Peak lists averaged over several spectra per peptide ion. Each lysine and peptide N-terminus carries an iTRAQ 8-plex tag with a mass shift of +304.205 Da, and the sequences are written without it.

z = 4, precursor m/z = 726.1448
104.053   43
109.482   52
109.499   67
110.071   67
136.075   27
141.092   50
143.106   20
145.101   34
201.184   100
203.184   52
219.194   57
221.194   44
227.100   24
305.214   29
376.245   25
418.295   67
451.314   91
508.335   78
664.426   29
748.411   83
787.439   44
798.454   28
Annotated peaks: 451.31 is y1+ | 508.34 is y2+ | 664.43 is y4+ | 376.25 is b1+ | 748.41 is b5+ | 787.44 is b13++ | 104.05 is immonium M | 305.21 is tag ion
Matches:
1. AGLSDPGRPIASFMFMGPTGVGK (0.90)
PTMs: only the fixed ones | Matched intensity: 38% | Backbone bonds with an ion: 6 of 22 | From protein: Chaperone protein ClpB3, chloroplastic (CLPB3, Q9LF37) | Location: 669-691 | Species: Arabidopsis thaliana

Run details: The sample originates from Arabidopsis thaliana. The technique used to fragment the peptides was HCD.